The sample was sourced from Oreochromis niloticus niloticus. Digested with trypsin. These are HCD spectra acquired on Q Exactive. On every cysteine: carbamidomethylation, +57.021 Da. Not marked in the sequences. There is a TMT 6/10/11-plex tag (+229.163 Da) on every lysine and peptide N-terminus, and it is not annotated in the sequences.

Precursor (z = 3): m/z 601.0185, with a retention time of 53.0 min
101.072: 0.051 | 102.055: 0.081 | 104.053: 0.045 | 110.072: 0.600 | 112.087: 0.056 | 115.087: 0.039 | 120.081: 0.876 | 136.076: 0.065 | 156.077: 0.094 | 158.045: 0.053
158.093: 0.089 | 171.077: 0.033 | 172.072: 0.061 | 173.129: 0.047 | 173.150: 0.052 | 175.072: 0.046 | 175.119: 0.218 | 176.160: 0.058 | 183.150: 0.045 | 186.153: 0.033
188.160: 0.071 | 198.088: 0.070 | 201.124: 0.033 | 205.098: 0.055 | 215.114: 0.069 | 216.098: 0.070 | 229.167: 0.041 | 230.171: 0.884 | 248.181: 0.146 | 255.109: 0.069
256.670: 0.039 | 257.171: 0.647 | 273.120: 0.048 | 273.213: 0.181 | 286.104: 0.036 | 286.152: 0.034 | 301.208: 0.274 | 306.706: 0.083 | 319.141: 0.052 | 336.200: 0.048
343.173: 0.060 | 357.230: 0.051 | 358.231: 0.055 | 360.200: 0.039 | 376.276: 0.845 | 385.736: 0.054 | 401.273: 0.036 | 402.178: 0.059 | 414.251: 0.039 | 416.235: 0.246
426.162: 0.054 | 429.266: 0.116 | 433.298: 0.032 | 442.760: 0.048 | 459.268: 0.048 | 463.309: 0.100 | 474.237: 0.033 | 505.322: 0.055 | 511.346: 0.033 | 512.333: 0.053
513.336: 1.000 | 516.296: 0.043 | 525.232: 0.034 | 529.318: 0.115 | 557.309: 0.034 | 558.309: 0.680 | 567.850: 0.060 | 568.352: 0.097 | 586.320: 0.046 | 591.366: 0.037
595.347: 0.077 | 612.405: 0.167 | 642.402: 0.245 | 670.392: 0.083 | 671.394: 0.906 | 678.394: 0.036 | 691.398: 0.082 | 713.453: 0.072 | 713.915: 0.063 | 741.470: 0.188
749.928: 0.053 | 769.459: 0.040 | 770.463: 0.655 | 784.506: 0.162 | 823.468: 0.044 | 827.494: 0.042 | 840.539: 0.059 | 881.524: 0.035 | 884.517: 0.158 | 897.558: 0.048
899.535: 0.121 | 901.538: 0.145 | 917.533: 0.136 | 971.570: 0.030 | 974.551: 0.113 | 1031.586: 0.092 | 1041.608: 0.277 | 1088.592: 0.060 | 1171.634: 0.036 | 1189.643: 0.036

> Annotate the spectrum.
376.28 (y1 +K), 513.34 (y2 +H), 257.17 (y2++), 612.41 (y3 +V), 306.71 (y3++), 713.45 (y4 +T), 357.23 (y4++), 827.49 (y5 +N), 414.25 (y5++), 884.52 (y6 +G), 442.76 (y6++), 1031.59 (y7 +F), 516.30 (y7++), 301.21 (b1 +A), 358.23 (b2 +G), 429.27 (b3 +A), 558.31 (b4 +E), 671.39 (b5 +L), 770.46 (b6 +V), 917.53 (b7 +F), 974.55 (b8 +G), 1088.59 (b9 +N), 1189.64 (b10 +T), 1171.63 (b10-H2O), 273.21 (a1), 401.27 (a3), 595.35 (prec-NH3+++), 172.07 (GN internal), 173.13 (TV-CO internal), 198.09 (NT-H2O internal), 201.12 (TV internal), 205.10 (FG internal), 216.10 (NT internal), 255.11 (GNT-H2O internal), 273.12 (GNT internal), 319.14 (FGN internal), 102.06 (immonium E), 110.07 (immonium H), 120.08 (immonium F), 230.17 (cleaved tag)

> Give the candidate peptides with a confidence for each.
AGAELVFGNTVHK, 99%

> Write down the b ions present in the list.
b1, b2, b3, b4, b5, b6, b7, b8, b9 and b10.